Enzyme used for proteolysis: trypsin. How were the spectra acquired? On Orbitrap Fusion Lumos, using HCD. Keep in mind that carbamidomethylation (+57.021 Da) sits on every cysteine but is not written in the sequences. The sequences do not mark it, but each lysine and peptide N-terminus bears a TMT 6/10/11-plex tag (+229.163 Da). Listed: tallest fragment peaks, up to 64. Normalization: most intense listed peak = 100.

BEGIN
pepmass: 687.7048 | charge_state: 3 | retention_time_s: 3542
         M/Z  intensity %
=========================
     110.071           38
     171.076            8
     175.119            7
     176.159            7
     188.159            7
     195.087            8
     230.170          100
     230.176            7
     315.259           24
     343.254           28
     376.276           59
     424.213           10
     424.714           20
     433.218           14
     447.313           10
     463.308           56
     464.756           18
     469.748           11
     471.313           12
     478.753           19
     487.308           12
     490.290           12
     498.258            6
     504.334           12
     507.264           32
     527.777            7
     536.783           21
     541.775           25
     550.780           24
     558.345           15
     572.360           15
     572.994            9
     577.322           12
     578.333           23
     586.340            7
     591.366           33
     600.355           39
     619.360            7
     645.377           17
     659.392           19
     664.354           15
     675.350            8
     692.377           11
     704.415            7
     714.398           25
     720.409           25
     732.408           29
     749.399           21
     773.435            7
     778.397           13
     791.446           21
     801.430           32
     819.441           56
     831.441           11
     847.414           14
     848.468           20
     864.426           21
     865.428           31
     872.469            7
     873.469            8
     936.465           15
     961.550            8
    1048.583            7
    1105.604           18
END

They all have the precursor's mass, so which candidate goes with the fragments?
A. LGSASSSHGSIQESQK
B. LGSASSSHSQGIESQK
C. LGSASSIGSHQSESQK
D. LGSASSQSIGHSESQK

Final answer: A, LGSASSSHGSIQESQK. Matches among the b and y ions: 17 for A, 12 for B, 10 for C and 9 for D.

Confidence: 0.99
Interpreted peaks: 230.170 cleaved tag, 376.276 y1, 819.441 b7, 110.071 imm(H), 591.366 y3, 801.430 b7-H2O, 507.264 b9++, 732.408 b6, 343.254 b1, 720.409 y4, 541.775 b10-H2O++, 714.398 b6-H2O, 550.780 b10++, 315.259 a1, 791.446 a7, 848.468 y5, 478.753 b8++, 1105.604 y8, 645.377 b5, 558.345 b4, 487.308 b3, 504.334 y2, 831.441 y5-NH3, 469.748 b8-H2O++, 961.550 y6, 195.087 internal HG, 704.415 a6, 1048.583 y7, 498.258 b9-H2O++